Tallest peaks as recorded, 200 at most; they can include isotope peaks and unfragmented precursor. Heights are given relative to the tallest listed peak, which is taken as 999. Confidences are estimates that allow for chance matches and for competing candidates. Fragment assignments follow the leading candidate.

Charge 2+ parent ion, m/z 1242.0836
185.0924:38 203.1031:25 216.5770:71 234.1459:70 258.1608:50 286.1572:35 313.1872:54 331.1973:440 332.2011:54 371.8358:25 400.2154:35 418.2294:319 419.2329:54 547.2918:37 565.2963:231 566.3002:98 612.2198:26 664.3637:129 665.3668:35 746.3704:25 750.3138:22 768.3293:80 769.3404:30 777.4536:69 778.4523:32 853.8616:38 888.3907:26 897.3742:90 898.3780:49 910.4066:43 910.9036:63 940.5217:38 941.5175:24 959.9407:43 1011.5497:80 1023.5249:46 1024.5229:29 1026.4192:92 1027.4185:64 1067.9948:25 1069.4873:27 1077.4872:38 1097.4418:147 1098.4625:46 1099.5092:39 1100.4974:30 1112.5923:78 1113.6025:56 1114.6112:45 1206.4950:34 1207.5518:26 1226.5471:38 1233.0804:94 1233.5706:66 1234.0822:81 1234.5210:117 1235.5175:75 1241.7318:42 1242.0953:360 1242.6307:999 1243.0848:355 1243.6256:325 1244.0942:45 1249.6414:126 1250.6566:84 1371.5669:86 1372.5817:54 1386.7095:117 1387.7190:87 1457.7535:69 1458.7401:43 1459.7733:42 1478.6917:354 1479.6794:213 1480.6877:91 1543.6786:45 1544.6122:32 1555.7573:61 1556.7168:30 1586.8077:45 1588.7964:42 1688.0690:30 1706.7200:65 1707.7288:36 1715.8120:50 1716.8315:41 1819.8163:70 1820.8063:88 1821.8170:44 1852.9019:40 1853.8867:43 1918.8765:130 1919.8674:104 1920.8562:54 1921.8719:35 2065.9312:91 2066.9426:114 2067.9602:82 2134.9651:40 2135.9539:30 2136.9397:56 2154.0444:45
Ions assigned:
234.1459,y2 +SK
331.1973,y3 +P
418.2294,y4 +S
565.2963,y5 +F
664.3637,y6 +V
777.4536,y7 +L
940.5217,y8 +Y
1011.5497,y9 +A
1112.5923,y10 +T
1249.6414,y11 +H
1386.7095,y12 +H
1457.7535,y13 +A
1586.8077,y14 +E
1715.8120,y15 +E
1852.9019,y16 +H
1099.5092,y19(2+) +SEE
286.1572,b2 +WV
768.3293,b6
897.3742,b7 +E
1026.4192,b8 +E
1097.4418,b9 +A
1234.5210,b10 +H
1371.5669,b11 +H
1543.6786,b13 +TA
1706.7200,b14 +Y
853.8616,b14(2+)
1819.8163,b15 +L
910.4066,b15(2+)
1918.8765,b16 +V
959.9407,b16(2+)
2065.9312,b17 +F
313.1872,y3-18
400.2154,y4-18
547.2918,y5-18
750.3138,b6-18
2134.9651,b18-18
1067.9948,b18-18(2+)
258.1608,a2
1233.0804,p-18(2+)
185.0924,int(SP)
332.2011,y3 isotope
419.2329,y4 isotope
566.3002,y5 isotope
665.3668,y6 isotope
778.4523,y7 isotope
898.3780,b7 isotope
910.9036,b15(2+) isotope
941.5175,y8 isotope
1027.4185,b8 isotope
1113.6025,y10 isotope
1114.6112,y10 2nd isotope
1235.5175,b10 isotope
1372.5817,b11 isotope
1387.7190,y12 isotope
1707.7288,b14 isotope
1820.8063,b15 isotope
1821.8170,b15 2nd isotope
1919.8674,b16 isotope
1920.8562,b16 2nd isotope
1921.8719,b16 3rd isotope
2066.9426,b17 isotope
2067.9602,b17 2nd isotope
2135.9539,b18-18 isotope
2136.9397,b18-18 2nd isotope
Best hit: WVSEEHEEAHHTAYLVFSPSK, probability 99%
Formula: C113H159N29O35 | Calculated mass: 2482.1553 Da | Precursor error: -1.1 ppm | Share of listed intensity explained: 55% | Bond coverage: 16 of 20 | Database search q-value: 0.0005 | From protein: Alpha-2-macroglobulin (A2M, P01023) | Protein positions: 436-456 | Observed mass: 2482.153 Da | Specificity: one end was not made by the enzyme | Order taken from the database: W1-V2, S3-E5, S20-K21

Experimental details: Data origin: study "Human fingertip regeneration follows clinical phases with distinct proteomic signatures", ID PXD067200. Source organism: Homo sapiens. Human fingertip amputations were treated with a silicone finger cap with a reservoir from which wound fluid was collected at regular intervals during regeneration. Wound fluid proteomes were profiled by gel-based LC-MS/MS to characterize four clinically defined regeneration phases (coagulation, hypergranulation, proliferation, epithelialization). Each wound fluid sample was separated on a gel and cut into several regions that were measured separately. Sample conditions: material: wound fluid; clinical group: fingertip amputation wound; treatment: silicone finger cap. Digestion protease: trypsin. Recorded on Q Exactive HF.